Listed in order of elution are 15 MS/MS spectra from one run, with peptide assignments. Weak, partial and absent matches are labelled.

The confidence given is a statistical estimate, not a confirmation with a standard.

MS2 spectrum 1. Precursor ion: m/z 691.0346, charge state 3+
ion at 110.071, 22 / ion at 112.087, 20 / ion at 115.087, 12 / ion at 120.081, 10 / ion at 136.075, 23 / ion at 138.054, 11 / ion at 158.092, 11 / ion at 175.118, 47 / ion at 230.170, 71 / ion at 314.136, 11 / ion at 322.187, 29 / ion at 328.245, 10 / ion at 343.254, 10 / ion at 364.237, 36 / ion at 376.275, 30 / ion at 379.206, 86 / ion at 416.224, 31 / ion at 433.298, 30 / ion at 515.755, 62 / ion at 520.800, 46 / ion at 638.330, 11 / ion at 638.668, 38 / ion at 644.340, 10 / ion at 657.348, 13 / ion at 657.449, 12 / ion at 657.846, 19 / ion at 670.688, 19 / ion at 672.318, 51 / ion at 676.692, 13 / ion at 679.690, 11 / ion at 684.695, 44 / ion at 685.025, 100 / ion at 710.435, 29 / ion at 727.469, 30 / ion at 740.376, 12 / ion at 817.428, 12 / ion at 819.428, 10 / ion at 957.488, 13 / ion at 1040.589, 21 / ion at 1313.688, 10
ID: (+229.16)-LLRDPTDASDANRPSGR via the M+1 peak, probability 0.90
Calculated mass: 2069.0817 Da
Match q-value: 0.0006
Observed mass: 2070.082 Da (M+1 peak)
Peak identities:
112.087 → imm R-NH3
158.092 → y1-NH3
175.118 → y1
230.170 → whole tag
314.136 → int. DPT
343.254 → b1
364.237 → b4^2+
379.206 → y7^2+
416.224 → y4
515.755 → y10^2+
520.800 → b7^2+
657.348 → b10^2+
657.846 → b10^2+ 13C
672.318 → y13^2+
684.695 → parent-H2O^3+
685.025 → parent-NH3^3+
710.435 → b4-NH3
727.469 → b4
740.376 → y7-NH3
819.428 → b13-NH3^2+
1040.589 → b7
1313.688 → b10

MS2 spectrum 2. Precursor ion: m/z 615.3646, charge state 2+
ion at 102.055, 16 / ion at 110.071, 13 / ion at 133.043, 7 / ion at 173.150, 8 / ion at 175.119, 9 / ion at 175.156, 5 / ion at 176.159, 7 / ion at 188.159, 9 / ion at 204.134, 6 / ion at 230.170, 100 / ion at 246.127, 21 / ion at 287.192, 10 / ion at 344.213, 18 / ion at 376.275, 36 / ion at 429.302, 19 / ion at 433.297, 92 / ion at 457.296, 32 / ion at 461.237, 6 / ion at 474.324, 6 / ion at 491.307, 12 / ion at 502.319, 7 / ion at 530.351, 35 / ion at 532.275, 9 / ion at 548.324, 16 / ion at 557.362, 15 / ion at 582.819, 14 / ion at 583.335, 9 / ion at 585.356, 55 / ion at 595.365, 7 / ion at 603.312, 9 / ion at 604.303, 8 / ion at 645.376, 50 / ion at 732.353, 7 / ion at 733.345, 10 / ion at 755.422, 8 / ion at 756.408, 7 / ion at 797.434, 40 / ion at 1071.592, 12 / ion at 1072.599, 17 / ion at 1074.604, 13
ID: (+229.16)-GGLQPN(+0.98)GK(+229.16), probability 0.99
Calculated mass: 1228.7181 Da
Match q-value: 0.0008
Observed mass: 1228.715 Da
Peak identities:
230.170 → whole tag
287.192 → b1
344.213 → b2
376.275 → y1
429.302 → a3
433.297 → y2
457.296 → b3
548.324 → y3
557.362 → a4
585.356 → b4
645.376 → y4
756.408 → y5-NH3
797.434 → b6

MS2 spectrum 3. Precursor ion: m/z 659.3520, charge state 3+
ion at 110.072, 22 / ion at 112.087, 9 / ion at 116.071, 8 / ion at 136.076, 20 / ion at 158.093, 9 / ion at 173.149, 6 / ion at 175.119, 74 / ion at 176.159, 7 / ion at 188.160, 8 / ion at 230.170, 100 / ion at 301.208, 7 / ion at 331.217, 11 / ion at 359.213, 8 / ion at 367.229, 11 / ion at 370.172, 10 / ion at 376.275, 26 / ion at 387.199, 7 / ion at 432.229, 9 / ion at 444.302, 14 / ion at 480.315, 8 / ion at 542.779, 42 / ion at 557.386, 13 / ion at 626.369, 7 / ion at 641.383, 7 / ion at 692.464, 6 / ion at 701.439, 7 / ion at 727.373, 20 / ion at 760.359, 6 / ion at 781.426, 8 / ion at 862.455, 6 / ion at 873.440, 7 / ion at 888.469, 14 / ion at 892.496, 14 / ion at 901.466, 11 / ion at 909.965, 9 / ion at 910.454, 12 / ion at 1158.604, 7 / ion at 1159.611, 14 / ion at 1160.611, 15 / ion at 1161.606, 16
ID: (+229.16)-TLIYGN(+0.98)SNRPSGVPDR, probability 0.45; else (+229.16)-TIIYGN(+0.98)SNRPSGVPDR, probability 0.45
These differ only by I and L, which have the same mass.
Observed mass: 1975.034 Da
Peak identities (best match):
112.087 → imm R-NH3
136.076 → imm Y
158.093 → y1-NH3
175.119 → y1
230.170 → whole tag
331.217 → b1
370.172 → y3-NH3
387.199 → y3
444.302 → b2
542.779 → y10^2+
557.386 → b3
727.373 → y7
892.496 → b6
901.466 → b15^2+

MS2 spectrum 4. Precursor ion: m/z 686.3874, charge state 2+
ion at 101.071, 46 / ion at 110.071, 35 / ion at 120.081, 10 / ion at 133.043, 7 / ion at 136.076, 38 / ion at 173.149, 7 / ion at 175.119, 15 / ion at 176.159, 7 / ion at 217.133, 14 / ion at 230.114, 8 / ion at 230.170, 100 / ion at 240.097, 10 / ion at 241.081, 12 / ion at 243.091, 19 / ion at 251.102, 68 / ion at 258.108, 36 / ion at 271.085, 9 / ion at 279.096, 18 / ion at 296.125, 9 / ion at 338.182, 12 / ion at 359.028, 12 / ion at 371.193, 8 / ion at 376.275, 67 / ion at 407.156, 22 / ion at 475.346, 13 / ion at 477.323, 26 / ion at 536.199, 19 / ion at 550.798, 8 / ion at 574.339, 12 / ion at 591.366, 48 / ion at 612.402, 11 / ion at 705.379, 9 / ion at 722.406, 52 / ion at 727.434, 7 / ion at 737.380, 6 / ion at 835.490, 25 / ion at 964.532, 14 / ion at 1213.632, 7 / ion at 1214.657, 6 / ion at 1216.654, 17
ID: (+229.16)-FC(+57.02)SLATSK(+229.16), probability 0.35
Observed mass: 1370.760 Da
Peak identities:
120.081 → imm F
133.043 → imm C(cam)
230.170 → whole tag
376.275 → y1
737.380 → b4

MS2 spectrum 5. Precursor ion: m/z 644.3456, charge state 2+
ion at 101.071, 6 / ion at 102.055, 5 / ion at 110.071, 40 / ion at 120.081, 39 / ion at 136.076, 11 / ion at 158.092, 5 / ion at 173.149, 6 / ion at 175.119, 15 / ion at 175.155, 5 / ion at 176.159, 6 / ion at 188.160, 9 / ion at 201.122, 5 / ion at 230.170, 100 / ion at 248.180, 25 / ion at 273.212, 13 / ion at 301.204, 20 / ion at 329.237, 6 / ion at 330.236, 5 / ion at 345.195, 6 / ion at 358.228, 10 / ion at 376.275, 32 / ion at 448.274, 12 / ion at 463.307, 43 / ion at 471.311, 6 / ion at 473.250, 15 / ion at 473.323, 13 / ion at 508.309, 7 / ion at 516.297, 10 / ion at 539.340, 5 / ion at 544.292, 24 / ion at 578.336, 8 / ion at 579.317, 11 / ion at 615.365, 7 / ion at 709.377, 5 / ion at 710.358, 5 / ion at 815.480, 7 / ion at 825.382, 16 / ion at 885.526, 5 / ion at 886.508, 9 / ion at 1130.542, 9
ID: (+229.16)-AFMMN(+0.98)SK(+229.16), probability 0.99
Calculated mass: 1286.6769 Da
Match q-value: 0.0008
From protein: Serpin family G member 1 (SERPING1, A0A8P0NZC4)
Observed mass: 1286.677 Da
Peak identities:
120.081 → imm F
230.170 → whole tag
273.212 → a1
301.204 → b1
376.275 → y1
448.274 → b2
463.307 → y2
578.336 → y3
579.317 → b3
709.377 → y4
710.358 → b4
825.382 → b5

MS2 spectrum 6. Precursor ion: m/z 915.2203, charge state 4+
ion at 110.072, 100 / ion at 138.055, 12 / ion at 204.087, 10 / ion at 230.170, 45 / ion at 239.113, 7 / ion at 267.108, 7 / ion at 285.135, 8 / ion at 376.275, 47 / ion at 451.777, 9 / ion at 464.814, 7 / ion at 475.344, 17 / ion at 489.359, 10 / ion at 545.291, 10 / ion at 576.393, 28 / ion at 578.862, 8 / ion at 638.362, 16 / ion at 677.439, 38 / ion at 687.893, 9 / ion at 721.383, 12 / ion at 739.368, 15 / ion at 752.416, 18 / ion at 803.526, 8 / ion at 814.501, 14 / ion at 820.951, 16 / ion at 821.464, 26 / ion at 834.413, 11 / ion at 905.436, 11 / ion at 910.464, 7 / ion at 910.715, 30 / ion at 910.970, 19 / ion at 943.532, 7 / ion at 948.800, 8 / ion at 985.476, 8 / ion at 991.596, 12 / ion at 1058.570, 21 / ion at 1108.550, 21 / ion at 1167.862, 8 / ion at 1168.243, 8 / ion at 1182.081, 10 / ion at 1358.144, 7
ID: (+229.16)-WEK(+229.16)PFEVEHTTEEDFHVDEHTTVK(+229.16) via the M+1 peak, probability 0.99
Calculated mass: 3655.8403 Da
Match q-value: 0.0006
Observed mass: 3656.852 Da (M+1 peak)
Peak identities:
110.072 → imm H
230.170 → whole tag
239.113 → int. HT
267.108 → int. EH
285.135 → int. FH
376.275 → y1
451.777 → b3^2+
475.344 → y2
545.291 → b2
576.393 → y3
638.362 → b6^2+
677.439 → y4
687.893 → b7^2+
721.383 → y10^2+
739.368 → b14^3+
752.416 → b8^2+
814.501 → y5
820.951 → b9^2+
834.413 → y12-H2O^2+
905.436 → b18^3+
910.464 → parent-H2O^4+
910.715 → parent-NH3^4+
910.970 → parent-NH3^4+ 13C
943.532 → y6
1058.570 → y7
1108.550 → b14^2+
1182.081 → b15^2+

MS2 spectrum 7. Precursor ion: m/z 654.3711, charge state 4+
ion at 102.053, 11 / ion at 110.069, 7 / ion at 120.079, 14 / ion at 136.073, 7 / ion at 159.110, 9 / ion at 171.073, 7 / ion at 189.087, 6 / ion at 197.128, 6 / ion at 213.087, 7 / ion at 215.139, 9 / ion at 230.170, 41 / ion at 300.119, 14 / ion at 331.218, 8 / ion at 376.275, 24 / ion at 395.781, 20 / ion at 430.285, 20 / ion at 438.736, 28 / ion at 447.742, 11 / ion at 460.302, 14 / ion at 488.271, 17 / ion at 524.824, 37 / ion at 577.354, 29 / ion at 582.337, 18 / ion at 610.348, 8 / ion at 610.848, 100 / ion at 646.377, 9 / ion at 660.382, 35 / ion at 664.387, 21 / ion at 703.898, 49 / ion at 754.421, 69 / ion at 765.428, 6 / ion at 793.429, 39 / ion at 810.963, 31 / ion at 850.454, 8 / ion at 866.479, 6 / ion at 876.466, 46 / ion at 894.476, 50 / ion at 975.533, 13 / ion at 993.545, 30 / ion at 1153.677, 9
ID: (+229.16)-TVFSETVITSVGDEEGK(+229.16)K(+229.16) via the M+1 peak, probability 0.99
Calculated mass: 2612.4517 Da
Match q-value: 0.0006
Observed mass: 2613.455 Da (M+1 peak)
Peak identities:
102.053 → imm E
120.079 → imm F
189.087 → int. TS
197.128 → int. IT-H2O
215.139 → int. IT
230.170 → whole tag
331.218 → b1
376.275 → y1
395.781 → y3^2+
430.285 → b2
460.302 → y4^2+
524.824 → y5^2+
577.354 → b3
582.337 → y6^2+
610.848 → y7^2+
646.377 → b4-H2O
660.382 → y8^2+
664.387 → b4
703.898 → y9^2+
754.421 → y10^2+
793.429 → b5
810.963 → y11^2+
866.479 → a6
876.466 → b6-H2O
894.476 → b6
993.545 → b7

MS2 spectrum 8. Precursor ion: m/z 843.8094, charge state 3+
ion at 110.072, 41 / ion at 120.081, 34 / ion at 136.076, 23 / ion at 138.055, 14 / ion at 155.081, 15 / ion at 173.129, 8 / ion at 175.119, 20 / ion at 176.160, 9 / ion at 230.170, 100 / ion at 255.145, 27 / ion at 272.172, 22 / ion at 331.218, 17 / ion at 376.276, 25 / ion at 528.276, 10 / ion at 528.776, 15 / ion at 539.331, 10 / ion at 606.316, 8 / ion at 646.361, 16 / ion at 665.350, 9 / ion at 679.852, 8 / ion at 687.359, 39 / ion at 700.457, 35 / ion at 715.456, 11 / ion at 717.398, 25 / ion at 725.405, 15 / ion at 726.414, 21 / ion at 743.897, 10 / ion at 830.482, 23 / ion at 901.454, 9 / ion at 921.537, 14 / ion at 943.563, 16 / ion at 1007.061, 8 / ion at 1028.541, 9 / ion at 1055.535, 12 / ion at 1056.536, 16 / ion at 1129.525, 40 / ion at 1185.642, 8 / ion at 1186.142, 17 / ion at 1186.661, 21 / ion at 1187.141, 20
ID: (+229.16)-TVSEALLVK(+229.16)PTEDGNIMPR via the M+1 peak, probability 0.99
Calculated mass: 2527.4086 Da
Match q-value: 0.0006
From protein: SPARC (SPARCL1, A0A8P0PH25)
Observed mass: 2528.406 Da (M+1 peak)
Peak identities:
175.119 → y1
230.170 → whole tag
255.145 → y2-NH3
272.172 → y2
331.218 → b1
646.361 → b4
687.359 → y6
700.457 → b9^2+
717.398 → b5
743.897 → y11^2+
830.482 → b6
921.537 → b13^2+
943.563 → b7
1007.061 → b15^2+
1129.525 → y10

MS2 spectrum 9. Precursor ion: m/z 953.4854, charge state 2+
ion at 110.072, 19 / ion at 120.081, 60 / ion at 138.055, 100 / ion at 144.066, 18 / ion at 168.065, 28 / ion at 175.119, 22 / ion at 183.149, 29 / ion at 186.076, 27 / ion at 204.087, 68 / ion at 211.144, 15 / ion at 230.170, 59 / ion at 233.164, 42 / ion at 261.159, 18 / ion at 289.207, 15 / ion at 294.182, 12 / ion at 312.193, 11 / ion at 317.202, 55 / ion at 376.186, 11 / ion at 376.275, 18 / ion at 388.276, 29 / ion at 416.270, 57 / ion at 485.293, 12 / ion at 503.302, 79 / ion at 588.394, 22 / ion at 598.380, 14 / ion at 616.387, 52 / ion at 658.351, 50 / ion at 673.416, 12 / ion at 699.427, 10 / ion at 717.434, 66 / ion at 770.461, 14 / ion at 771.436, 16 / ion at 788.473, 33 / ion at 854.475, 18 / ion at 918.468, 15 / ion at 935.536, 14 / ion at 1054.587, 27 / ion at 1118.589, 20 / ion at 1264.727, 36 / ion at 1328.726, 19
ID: LFDSDPITVM(+15.99)IPEAVSR, probability 0.99
Calculated mass: 1904.9554 Da
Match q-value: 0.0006
From protein: Clusterin (CLU, P25473)
Observed mass: 1904.956 Da
Peak identities:
120.081 → imm F
175.119 → y1
233.164 → a2
261.159 → b2
294.182 → int. PIT-H2O
312.193 → int. PIT
376.186 → b3
658.351 → y6
771.436 → y7
854.475 → y8-CH4SO
918.468 → y8
1054.587 → y10-CH4SO
1118.589 → y10
1264.727 → y12-CH4SO
1328.726 → y12

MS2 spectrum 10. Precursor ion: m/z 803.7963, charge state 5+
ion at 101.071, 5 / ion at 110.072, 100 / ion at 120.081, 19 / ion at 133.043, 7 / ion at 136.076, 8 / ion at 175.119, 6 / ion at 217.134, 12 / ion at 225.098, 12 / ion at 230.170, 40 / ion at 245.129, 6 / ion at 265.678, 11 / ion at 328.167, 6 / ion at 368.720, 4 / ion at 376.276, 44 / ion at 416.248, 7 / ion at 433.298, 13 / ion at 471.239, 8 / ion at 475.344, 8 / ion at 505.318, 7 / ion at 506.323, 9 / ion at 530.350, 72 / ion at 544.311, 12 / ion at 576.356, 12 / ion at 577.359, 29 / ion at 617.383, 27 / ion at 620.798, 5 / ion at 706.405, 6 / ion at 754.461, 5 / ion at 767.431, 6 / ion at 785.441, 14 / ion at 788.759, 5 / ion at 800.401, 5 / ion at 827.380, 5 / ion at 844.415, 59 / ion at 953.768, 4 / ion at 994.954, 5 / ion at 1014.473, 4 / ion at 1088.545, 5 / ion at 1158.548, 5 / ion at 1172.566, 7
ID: (+229.16)-WQQGDPFTC(+57.02)AVMHEALQNHYTDLSLSHSPGK(+229.16) via the M+2 peak, probability 0.85
Calculated mass: 4011.9402 Da
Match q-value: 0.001
Observed mass: 4013.945 Da (M+2 peak)
Peak identities:
101.071 → imm Q
110.072 → imm H
120.081 → imm F
133.043 → imm C(cam)
136.076 → imm Y
217.134 → int. PF-CO
225.098 → int. SH
230.170 → whole tag
245.129 → int. PF
265.678 → y3^2+
368.720 → y5-H2O^2+
376.276 → y1
416.248 → b1
433.298 → y2
530.350 → y3
544.311 → b2
617.383 → y4
827.380 → b19^3+
844.415 → b5
953.768 → b22^3+
1088.545 → b7
1172.566 → b8-NH3

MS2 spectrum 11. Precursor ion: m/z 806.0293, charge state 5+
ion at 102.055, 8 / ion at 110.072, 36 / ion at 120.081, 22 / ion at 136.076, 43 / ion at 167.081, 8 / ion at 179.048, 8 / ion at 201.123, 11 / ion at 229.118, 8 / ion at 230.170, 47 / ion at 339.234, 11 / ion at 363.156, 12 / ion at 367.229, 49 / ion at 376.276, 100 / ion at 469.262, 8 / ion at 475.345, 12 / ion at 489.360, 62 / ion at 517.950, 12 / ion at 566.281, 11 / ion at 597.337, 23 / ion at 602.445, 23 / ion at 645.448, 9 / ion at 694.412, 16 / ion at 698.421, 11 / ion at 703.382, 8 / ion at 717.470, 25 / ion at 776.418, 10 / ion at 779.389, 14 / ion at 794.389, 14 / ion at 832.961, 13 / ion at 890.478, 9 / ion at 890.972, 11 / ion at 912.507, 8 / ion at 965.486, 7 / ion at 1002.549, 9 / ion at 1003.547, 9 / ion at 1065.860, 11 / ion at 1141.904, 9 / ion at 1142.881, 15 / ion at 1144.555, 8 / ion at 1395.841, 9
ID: (+229.16)-HPAEN(+0.98)GK(+229.16)PNFLNC(+57.02)YVSGFHPPEIEIDLLK(+229.16) via the M+2 peak, probability 0.90
Calculated mass: 4023.1173 Da
From protein: Beta-2-microglobulin (B2M, A0A8C0TD81)
Observed mass: 4025.110 Da (M+2 peak)
Peak identities:
102.055 → imm E
110.072 → imm H
120.081 → imm F
136.076 → imm Y
201.123 → int. ID-CO
229.118 → int. ID
230.170 → whole tag
339.234 → a1
367.229 → b1
376.276 → y1
489.360 → y2
517.950 → b10^3+
566.281 → int. PPEIE
597.337 → b7^2+
602.445 → y3
698.421 → y10^2+
717.470 → y4
776.418 → b10^2+
779.389 → b5
832.961 → b11^2+
912.507 → y14^2+
1395.841 → y10

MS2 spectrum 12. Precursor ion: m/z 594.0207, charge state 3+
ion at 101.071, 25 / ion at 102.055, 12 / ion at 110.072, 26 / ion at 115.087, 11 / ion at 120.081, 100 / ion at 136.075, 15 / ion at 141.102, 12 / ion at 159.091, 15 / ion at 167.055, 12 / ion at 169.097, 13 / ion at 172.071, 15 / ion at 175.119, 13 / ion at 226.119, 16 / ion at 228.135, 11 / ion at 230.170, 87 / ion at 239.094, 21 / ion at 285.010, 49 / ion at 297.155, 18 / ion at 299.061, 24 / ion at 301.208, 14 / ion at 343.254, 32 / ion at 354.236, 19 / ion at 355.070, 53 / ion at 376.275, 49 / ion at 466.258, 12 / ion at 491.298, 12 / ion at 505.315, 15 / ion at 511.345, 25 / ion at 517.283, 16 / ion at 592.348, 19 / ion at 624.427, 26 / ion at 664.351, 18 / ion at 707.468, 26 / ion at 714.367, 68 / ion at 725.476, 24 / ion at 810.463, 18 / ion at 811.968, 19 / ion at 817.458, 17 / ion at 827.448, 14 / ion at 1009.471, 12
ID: (+229.16)-LPALTVQLPAQWGR via the M+1 peak, probability 0.99
Calculated mass: 1778.0406 Da
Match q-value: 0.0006
From protein: Fibroleukin (FGL2, A0A8C0STT2)
Observed mass: 1779.040 Da (M+1 peak)
Peak identities:
101.071 → imm Q
159.091 → imm W
175.119 → y1
230.170 → whole tag
297.155 → int. PAQ
343.254 → b1
511.345 → b3
624.427 → b4
707.468 → b5-H2O
714.367 → y6
725.476 → b5
827.448 → y7

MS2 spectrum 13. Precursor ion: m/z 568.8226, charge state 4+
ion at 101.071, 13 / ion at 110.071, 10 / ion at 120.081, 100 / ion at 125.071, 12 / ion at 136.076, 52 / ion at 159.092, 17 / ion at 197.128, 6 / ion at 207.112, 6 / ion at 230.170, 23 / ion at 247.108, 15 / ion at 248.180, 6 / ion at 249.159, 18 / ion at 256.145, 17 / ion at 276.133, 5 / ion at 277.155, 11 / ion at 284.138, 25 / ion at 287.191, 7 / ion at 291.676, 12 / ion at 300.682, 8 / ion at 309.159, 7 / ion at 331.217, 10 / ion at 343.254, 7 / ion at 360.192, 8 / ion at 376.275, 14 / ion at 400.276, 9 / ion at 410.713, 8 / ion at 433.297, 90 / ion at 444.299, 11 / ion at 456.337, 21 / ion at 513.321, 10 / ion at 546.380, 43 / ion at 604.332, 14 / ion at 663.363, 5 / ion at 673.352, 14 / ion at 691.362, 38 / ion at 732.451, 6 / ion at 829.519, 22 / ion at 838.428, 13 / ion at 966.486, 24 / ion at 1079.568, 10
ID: (+229.16)-TLC(+57.02)SFQIYTVPWLGK(+229.16) via the M+1 peak, probability 0.99
Calculated mass: 2270.2539 Da
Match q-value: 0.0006
From protein: Cystatin domain-containing protein (A0A8C0P7S5)
Observed mass: 2271.261 Da (M+1 peak)
Peak identities:
101.071 → imm Q
120.081 → imm F
136.076 → imm Y
159.092 → imm W
197.128 → int. VP
230.170 → whole tag
249.159 → int. IY-CO
256.145 → int. PW-CO
276.133 → int. FQ
277.155 → int. IY
284.138 → int. PW
331.217 → b1
376.275 → y1
433.297 → y2
444.299 → b2
546.380 → y3
604.332 → b3
663.363 → a4
673.352 → b4-H2O
691.362 → b4
732.451 → y4
829.519 → y5
838.428 → b5
966.486 → b6
1079.568 → b7

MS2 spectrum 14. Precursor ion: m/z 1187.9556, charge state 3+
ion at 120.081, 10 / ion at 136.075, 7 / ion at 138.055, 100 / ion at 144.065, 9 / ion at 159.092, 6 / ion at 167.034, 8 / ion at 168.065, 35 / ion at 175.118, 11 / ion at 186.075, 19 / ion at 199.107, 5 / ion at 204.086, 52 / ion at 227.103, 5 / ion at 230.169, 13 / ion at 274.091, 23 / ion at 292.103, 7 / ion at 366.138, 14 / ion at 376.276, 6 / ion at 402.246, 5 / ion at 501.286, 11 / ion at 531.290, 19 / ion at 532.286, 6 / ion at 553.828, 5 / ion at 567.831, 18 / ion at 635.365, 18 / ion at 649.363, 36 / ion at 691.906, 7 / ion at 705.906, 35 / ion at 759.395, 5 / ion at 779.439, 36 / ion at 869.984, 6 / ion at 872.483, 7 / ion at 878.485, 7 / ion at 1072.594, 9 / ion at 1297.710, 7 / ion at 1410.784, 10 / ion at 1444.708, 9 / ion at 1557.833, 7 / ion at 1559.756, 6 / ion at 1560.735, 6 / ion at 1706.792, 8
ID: (+229.16)-GVDK(+229.16)EFYLFPTVFDENESLLLDENIR via the M+1 peak, probability 0.98
Calculated mass: 3559.8492 Da
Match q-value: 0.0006
Observed mass: 3560.845 Da (M+1 peak)
Peak identities:
120.081 → imm F
136.075 → imm Y
175.118 → y1
199.107 → int. PT
230.169 → whole tag
402.246 → y3
501.286 → b3
531.290 → y4
567.831 → b6^2+
649.363 → b7^2+
705.906 → b8^2+
759.395 → y6
779.439 → b9^2+
869.984 → b11-NH3^2+
872.483 → y7
878.485 → b11^2+
1072.594 → y9
1297.710 → b7
1410.784 → b8
1444.708 → y12
1559.756 → y13
1706.792 → y14

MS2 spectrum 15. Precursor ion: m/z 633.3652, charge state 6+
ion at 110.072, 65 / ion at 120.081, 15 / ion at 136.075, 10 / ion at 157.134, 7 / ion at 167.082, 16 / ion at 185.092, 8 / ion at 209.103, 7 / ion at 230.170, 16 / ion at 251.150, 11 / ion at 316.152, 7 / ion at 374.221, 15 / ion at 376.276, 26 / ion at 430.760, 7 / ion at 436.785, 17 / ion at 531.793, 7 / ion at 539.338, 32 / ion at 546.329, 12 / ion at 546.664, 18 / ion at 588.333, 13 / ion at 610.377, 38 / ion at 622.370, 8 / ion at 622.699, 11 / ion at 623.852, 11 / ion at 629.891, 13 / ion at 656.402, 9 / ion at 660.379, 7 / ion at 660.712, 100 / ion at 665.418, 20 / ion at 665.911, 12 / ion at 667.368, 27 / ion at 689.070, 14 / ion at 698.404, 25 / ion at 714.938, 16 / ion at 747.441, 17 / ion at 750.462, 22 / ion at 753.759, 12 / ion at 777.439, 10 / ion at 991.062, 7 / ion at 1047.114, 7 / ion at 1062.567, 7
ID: (+229.16)-K(+229.16)VADALTTAVAHLDDLPSALSALSDLHAYK(+229.16) via the M+1 peak, probability 0.90
Calculated mass: 3793.1234 Da
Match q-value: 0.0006
From protein: Hemoglobin subunit alpha1 (HBQ1, A0A5B8JID5)
Observed mass: 3794.148 Da (M+1 peak)
Peak identities:
110.072 → imm H
136.075 → imm Y
167.082 → int. PS-H2O
185.092 → int. PS
209.103 → int. AH
230.170 → whole tag
251.150 → int. HL
316.152 → int. LSD
374.221 → y4^2+
376.276 → y1
430.760 → y5^2+
436.785 → b4^2+
531.793 → y7^2+
539.338 → y2
546.329 → b12^3+
546.664 → b12^3+ 13C
588.333 → y8^2+
610.377 → y3
622.370 → b14^3+
622.699 → b14^3+ 13C
623.852 → y9^2+
629.891 → b8^2+
656.402 → b9-H2O^2+
660.712 → b15^3+
665.418 → b9^2+
667.368 → y10^2+
698.404 → b16^3+
714.938 → b10^2+
747.441 → y4
750.462 → b11^2+
1047.114 → b16^2+
1062.567 → y7

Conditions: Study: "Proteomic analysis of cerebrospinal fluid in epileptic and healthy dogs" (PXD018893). The sample material stems from Canis lupus familiaris. CSF proteins (35 µg) reduced, alkylated, acetone-precipitated, trypsin-digested, TMT sixplex labelled with pooled internal standard; nanoLC on 50 cm PepMap C18, 120 min gradient, Q Exactive Plus positive mode DDA Top8 with HCD. Sample conditions: material: cerebrospinal fluid. Protein digestion was performed with trypsin. Instrument for these spectra: Q Exactive Plus.